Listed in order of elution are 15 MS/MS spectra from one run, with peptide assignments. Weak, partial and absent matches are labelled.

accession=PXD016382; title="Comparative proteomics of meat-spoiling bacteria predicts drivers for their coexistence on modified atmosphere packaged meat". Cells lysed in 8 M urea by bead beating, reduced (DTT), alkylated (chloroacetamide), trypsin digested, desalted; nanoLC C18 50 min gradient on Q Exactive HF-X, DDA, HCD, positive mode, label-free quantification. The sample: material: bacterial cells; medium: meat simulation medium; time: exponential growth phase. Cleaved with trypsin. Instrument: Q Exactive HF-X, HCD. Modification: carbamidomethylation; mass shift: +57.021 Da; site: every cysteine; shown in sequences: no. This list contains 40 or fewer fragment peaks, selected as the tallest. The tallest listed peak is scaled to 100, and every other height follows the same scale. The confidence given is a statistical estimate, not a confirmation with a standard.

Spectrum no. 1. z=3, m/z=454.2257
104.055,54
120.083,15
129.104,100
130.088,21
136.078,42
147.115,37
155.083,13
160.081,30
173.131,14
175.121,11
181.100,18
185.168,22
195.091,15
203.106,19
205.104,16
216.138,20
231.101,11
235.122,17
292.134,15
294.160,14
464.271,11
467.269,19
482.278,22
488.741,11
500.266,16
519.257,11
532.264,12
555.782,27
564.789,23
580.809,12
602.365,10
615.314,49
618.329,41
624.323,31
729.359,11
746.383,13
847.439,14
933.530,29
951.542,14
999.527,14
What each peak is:
ion	m/z
y1	147.115
y5	602.365
y9	999.527
y9^2	500.266
y10^2	564.789
y11^2	615.314
y1-H2O	129.104
y1-NH3	130.088
y10-H2O^2	555.782
a2	205.104
imm(M)	104.055
Sequence: MTEDN[Ammonia-loss]GKLDQVK (35%)

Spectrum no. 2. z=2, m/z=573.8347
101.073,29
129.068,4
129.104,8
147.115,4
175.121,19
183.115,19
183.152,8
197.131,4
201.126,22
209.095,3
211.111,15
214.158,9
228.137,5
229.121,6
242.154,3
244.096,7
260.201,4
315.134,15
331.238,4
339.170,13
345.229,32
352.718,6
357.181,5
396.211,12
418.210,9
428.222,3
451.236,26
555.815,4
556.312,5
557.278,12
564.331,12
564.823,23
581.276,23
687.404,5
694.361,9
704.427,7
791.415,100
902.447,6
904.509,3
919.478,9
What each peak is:
ion	m/z
y1	175.121
y5	704.427
y5^2	352.718
y7	904.509
b2	242.154
y5-NH3	687.404
a1	101.073
a2	214.158
p-H2O^2	564.331
p-NH3^2	564.823
Sequence: QIAEPYIRR picked at isotope +1 (30%)

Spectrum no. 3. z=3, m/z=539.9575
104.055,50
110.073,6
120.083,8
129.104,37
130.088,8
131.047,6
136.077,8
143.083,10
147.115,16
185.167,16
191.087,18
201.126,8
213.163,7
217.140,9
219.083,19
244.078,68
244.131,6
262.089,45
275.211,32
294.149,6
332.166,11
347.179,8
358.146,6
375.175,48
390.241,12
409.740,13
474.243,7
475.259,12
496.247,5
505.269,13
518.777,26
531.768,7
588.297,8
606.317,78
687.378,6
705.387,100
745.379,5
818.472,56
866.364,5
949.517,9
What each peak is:
ion	m/z
y1	147.115
y2	294.149
y9^2	496.247
y13^2	745.379
b11^2	606.317
y1-H2O	129.104
y1-NH3	130.088
int(GSV)	244.131
imm(M)	104.055
imm(H)	110.073
imm(F)	120.083
Sequence: KTIFHPEN[Deamidated]GSVIM[Oxidation]K (45%)

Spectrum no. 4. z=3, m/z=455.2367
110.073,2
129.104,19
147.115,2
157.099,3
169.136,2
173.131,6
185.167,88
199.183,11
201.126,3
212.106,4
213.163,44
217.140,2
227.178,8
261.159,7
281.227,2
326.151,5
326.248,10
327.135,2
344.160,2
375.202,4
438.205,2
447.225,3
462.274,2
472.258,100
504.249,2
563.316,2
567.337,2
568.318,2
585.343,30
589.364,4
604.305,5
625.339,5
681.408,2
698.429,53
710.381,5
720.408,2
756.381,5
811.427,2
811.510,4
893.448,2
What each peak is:
ion	m/z
y4	462.274
y5	625.339
y6	756.381
y7	893.448
y7^2	447.225
y8^2	504.249
y10^2	604.305
b2	157.099
a2	129.104
imm(H)	110.073
Sequence: GVSLNHMYSVTR (90%)
Formula: C58H94N18O18S
Precursor error: +12.3 ppm
From protein: Arginine deiminase (arcA, A0AAW8RAT9)

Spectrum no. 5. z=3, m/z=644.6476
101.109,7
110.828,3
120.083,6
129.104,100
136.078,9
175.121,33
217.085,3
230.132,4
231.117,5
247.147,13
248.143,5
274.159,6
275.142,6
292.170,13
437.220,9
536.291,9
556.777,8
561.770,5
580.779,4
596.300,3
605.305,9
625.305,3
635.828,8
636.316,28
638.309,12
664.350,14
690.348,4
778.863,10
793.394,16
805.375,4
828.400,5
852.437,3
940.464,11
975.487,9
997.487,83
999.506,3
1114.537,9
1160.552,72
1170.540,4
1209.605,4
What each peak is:
ion	m/z
y1	175.121
y6	690.348
y7	805.375
y9	975.487
y10^2	556.777
y11	1209.605
y11^2	605.305
y14^2	778.863
y15^2	828.400
y11-H2O^2	596.300
a2	248.143
p-H2O^3	638.309
imm(F)	120.083
Sequence: QFVSEMPHGLDTEVGER picked at isotope +1 (99%)
Formula: C82H127N23O29S

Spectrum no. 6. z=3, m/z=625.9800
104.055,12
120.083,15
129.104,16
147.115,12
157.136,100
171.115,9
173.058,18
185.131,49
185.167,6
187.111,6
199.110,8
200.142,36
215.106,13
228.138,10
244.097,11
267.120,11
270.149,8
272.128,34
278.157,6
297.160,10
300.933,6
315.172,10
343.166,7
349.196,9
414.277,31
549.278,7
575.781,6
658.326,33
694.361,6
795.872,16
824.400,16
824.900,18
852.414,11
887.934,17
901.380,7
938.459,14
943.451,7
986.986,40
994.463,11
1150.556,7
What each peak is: none
Sequence: unidentified

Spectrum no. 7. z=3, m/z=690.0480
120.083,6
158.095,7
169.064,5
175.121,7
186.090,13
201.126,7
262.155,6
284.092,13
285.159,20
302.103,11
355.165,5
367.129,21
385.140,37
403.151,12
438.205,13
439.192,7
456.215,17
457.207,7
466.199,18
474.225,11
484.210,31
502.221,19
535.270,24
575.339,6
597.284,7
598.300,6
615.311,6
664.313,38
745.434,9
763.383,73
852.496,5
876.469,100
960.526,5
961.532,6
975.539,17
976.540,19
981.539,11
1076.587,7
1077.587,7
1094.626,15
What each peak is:
ion	m/z
y1	175.121
y7	745.434
y10	960.526
b9	961.532
y1-NH3	158.095
imm(F)	120.083
Sequence: GLVAHQQVQFGSAGEGLTIR (40%)

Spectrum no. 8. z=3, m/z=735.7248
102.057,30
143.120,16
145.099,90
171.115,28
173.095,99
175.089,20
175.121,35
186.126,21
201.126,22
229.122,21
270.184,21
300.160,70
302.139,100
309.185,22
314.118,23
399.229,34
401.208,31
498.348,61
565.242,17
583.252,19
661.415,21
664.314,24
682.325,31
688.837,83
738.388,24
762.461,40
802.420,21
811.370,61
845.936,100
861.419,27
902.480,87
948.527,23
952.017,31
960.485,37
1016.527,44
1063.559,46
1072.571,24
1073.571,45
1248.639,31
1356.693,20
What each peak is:
ion	m/z
y1	175.121
y10	1248.639
y12^2	738.388
y13^2	802.420
y14^2	845.936
y15^2	902.480
y16^2	952.017
y17^2	1016.527
b2	173.095
b3	302.139
b4	401.208
a2	145.099
int(LS)	201.126
int(EV)	229.122
int(AEV)	300.160
imm(E)	102.057
Sequence: TAEVLSQNINMSKEEILER picked at isotope +1 (90%)
Formula: C92H158N26O34S

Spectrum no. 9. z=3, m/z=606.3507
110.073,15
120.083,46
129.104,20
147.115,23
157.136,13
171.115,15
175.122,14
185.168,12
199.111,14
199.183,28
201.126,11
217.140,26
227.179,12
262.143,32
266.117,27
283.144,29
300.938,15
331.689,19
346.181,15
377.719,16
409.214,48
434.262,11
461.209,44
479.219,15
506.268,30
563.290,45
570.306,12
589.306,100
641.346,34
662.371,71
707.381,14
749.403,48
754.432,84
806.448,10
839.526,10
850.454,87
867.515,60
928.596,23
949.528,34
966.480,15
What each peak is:
ion	m/z
y1	175.122
y5	662.371
y5^2	331.689
y6	749.403
y7	850.454
y8	949.528
b5	570.306
b6	641.346
b7	754.432
b7^2	377.719
b8	867.515
b8^2	434.262
a8	839.526
int(GL)	171.115
int(LL-CO)	199.183
int(VT)	201.126
int(LL)	227.179
Sequence: QRGLDALLVTSPYNLR picked at isotope +1 (99%)
Formula: C80H134N24O24

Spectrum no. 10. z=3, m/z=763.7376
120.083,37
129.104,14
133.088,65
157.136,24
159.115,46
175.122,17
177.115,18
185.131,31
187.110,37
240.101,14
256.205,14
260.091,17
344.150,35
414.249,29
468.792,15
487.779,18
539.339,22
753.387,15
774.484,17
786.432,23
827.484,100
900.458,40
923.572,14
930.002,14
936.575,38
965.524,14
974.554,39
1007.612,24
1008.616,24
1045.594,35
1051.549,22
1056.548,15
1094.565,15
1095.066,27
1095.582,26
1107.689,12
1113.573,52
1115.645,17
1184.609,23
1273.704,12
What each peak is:
ion	m/z
y1	175.122
y7	827.484
y7^2	414.249
y8	974.554
y8^2	487.779
y9	1045.594
y11	1273.704
y20^2	1094.565
b2	187.110
a2	159.115
int(SGD)	260.091
imm(F)	120.083
y20^2 isotope	1095.066
Sequence: VSGDADNLELDIAFPEQGIKR picked at isotope +2 (70%); else VSGDADN[Deamidated]LELDIAFPEQGIKR picked at isotope +1 (15%)
The 1 Da shift has two readings: isotope or deamidation.
From protein: ATP-dependent DNA helicase (pcrA, A0A7Z8D0C1)

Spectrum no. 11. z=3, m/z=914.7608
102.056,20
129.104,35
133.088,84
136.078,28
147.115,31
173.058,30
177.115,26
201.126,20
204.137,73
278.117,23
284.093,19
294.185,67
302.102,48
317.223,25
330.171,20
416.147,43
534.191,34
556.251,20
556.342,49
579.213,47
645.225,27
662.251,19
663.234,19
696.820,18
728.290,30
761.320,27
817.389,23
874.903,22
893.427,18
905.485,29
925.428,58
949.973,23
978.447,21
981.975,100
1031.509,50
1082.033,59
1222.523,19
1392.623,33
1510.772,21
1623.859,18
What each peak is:
ion	m/z
y1	147.115
y2	294.185
y4	556.251
y8	978.447
y10	1222.523
y12	1392.623
y12^2	696.820
y14^2	817.389
y15^2	874.903
y16^2	925.428
y17^2	981.975
y18^2	1031.509
y19^2	1082.033
b2	173.058
b3	302.102
b4	416.147
b5	579.213
y1-H2O	129.104
y16-CH4SO^2	893.427
y17-CH4SO^2	949.973
b3-H2O	284.093
b6-H2O	662.251
b6-NH3	663.234
b7-H2O	761.320
int(TV)	201.126
int(NY)	278.117
int(LTD)	330.171
imm(E)	102.056
imm(Y)	136.078
Sequence: DGENYTVLTDIQGLEDHLGDM[Oxidation]DFK picked at isotope +1 (99%)
Formula: C117H177N29O45S
From protein: Polyribonucleotide nucleotidyltransferase (pnp, A0A7Z8CYB3)

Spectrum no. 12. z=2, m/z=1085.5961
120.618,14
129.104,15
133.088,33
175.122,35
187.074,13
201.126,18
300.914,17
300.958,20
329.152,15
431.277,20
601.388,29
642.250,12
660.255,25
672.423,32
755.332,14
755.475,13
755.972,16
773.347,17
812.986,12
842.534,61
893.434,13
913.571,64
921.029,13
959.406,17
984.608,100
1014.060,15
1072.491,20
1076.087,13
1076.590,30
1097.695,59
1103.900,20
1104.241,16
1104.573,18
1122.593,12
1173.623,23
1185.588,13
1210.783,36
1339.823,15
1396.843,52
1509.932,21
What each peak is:
ion	m/z
y1	175.122
y3	431.277
y5	601.388
y6	672.423
y8	842.534
y9	913.571
y10	984.608
y11	1097.695
y12	1210.783
y13	1339.823
y14	1396.843
y15	1509.932
y15^2	755.475
y16^2	812.986
y18^2	921.029
y20^2	1014.060
b4	329.152
b7	660.255
b8	773.347
b10	959.406
b11	1072.491
b12	1185.588
b7-H2O	642.250
b8-H2O	755.332
p-H2O^2	1076.087
p-NH3^2	1076.590
int(GE)	187.074
y15^2 isotope	755.972
Sequence: AAGETDDLGELLAAGLAGIQKR picked at isotope +1 (99%)
Formula: C92H157N27O33
From protein: phosphoenolpyruvate--glycerone phosphotransferase (dhaL, A0A2R8A430)

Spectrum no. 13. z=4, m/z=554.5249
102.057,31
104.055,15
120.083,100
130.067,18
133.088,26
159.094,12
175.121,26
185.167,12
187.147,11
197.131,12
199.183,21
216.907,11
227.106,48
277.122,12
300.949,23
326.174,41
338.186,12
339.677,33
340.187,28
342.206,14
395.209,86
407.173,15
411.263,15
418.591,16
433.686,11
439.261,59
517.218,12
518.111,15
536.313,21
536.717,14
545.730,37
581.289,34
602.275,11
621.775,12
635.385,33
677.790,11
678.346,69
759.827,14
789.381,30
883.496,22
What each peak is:
ion	m/z
y1	175.121
y2	338.186
y3	395.209
y4	581.289
y5	678.346
y5^2	339.677
y8^2	517.218
y9^2	545.730
y10^2	602.275
b3	340.187
b4	439.261
b5	536.313
b6	635.385
y6-H2O^2	407.173
y9-H2O^2	536.717
a4	411.263
int(VP)	197.131
int(PE)	227.106
int(FE)	277.122
int(PEV)	326.174
imm(E)	102.057
imm(M)	104.055
imm(F)	120.083
imm(W)	159.094
Sequence: LPEVPVFETIGMAEPWGYR + an aluminium ion in place of three protons (+23.958 Da) (site open) (90%)

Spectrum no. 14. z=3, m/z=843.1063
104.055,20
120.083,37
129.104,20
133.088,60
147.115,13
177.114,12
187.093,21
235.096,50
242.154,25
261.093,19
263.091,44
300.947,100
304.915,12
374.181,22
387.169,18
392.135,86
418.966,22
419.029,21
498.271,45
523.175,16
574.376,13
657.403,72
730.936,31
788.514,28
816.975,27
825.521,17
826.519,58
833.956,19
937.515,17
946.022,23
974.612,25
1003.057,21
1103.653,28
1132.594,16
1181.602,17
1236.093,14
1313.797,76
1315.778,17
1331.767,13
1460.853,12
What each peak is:
ion	m/z
y5	574.376
y7	788.514
y9	974.612
y10	1103.653
y12	1313.797
y12^2	657.403
y13	1460.853
y13^2	730.936
y15^2	816.975
y17^2	946.022
y20^2	1132.594
b2	263.091
b3	392.135
b4	523.175
y17-NH3^2	937.515
a2	235.096
int(ME)	261.093
int(EML)	374.181
imm(M)	104.055
imm(F)	120.083
Sequence: MMEMLEEATFPIESVTLLASKR picked at isotope +1 (99%)
Formula: C110H184N26O35S3
From protein: Aspartate-semialdehyde dehydrogenase (asd, A0AAW8R7L7)

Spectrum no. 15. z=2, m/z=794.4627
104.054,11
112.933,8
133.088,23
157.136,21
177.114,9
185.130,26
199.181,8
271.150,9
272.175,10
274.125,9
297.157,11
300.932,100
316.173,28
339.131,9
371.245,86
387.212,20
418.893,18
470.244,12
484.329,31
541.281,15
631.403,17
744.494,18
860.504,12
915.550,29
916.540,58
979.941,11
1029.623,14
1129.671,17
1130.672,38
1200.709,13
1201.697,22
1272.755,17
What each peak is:
ion	m/z
y3	371.245
y4	484.329
y5	631.403
y6	744.494
y8	916.540
y9	1029.623
y10	1130.672
y11	1201.697
y12	1272.755
b2	185.130
b3	316.173
b4	387.212
b6-H2O	541.281
a2	157.136
int(MAA)	274.125
imm(M)	104.054
Sequence: AIMAATLGN[Deamidated]LFIPRV (98%)
Formula: C73H122N18O19S
Precursor error: +16.0 ppm